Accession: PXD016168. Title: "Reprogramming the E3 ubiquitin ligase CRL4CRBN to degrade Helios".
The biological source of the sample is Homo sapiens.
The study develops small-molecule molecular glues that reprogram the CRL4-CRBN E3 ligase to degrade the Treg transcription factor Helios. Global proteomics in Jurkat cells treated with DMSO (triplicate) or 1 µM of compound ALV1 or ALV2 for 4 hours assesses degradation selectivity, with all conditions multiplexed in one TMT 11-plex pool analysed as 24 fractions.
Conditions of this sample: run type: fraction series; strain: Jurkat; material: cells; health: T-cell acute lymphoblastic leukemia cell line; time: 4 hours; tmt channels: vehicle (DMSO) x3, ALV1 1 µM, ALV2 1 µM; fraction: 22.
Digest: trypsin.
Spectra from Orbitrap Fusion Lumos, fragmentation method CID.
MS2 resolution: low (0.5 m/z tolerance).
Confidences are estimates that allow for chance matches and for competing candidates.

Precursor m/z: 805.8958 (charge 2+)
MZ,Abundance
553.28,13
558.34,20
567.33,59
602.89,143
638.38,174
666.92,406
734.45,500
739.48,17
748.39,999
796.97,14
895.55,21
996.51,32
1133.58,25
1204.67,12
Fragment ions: b5 895.55, b6 +T 996.51, b7 +H 1133.58, b7(2+) 567.33, b8 +A 1204.67, b8(2+) 602.89, b9(2+) +A 638.38, b10(2+) +G 666.92, b11(2+) +Y 748.39
Likeliest peptide: (tmt)-YQC(cam)TLTHAAGYP
Est. probability: 99%
Mods: a TMT 6/10/11-plex tag on the N-terminus and carbamidomethylation on C3 | Molecular formula: C69[13C]4H108N17[15N]O21S | Calculated mass: 1609.7762 Da | Precursor error: +0.5 ppm | Cleavages seen: 7 of 11 | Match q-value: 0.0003 | From protein: Lymphocyte cytosolic protein 2 (LCP2, Q13094) | Residues: 522-533 | Precursor neutral mass: 1609.777 Da | Residues the ladder does not order: Y1-L5